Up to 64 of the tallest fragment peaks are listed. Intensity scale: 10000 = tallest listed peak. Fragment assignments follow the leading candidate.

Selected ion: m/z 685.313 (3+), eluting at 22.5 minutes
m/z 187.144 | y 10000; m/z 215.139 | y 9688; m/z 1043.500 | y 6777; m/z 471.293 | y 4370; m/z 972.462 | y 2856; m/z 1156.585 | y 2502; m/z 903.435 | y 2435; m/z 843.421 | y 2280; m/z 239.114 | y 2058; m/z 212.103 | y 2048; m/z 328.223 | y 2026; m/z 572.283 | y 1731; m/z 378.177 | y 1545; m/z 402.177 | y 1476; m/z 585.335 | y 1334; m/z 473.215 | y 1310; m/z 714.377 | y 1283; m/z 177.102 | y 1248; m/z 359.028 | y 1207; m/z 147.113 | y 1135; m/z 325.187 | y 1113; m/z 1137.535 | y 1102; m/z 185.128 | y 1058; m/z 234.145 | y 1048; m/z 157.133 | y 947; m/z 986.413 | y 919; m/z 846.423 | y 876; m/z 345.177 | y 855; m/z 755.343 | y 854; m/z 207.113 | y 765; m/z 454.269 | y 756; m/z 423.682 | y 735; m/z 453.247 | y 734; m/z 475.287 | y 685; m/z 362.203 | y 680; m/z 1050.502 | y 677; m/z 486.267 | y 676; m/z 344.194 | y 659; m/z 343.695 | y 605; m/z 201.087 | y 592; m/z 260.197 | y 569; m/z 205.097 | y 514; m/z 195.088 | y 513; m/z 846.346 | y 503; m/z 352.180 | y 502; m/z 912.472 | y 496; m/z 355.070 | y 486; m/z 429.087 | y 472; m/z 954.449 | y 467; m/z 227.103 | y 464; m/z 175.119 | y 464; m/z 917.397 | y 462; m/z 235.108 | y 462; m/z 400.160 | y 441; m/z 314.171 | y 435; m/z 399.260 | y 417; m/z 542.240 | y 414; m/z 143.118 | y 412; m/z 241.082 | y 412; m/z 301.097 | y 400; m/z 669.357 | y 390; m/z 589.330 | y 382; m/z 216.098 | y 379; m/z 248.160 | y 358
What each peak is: 147.113 y1+ +K | 234.145 y2+ +S | 362.203 y3+ +Q | 475.287 y4+ +L | 589.330 y5+ +N | 343.695 y6++ +P | 903.435 y8+ +GC[Carbamidomethyl] | 1050.502 y9+ +F | 1137.535 y10+ +S | 239.114 b2+ +TH | 402.177 b3+ +Y | 473.215 b4+ +A | 572.283 b5+ +V | 423.682 b7++ +NC[Carbamidomethyl] | 917.397 b8+ +A | 344.194 y3-H2O+ | 345.177 y3-NH3+ | 669.357 y6-NH3+ | 986.413 b9-H2O+ | 325.187 int(PNL) | 453.247 int(PNLQ)
Hits: {"THYAVNC[Carbamidomethyl]ASFGC[Carbamidomethyl]PNLQSK": "99%"}
PTMs: carbamidomethylation on C7 and carbamidomethylation on C12
Explained intensity: 25%
Bond coverage: 14 of 17
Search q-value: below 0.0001

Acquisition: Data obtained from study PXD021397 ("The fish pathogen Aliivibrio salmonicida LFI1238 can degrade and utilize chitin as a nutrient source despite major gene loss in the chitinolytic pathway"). Origin (species): Aliivibrio salmonicida LFI1238. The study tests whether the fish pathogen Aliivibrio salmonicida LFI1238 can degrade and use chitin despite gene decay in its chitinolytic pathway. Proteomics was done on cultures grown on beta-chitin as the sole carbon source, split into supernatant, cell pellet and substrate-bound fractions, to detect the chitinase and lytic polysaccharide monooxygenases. Recorded for this sample: strain: LFI1238; medium: minimal medium with 1% beta-chitin as sole carbon source; time: mid-exponential phase. Proteins were subjected to digestion with trypsin. MS instrument: Q Exactive | fragmentation: HCD.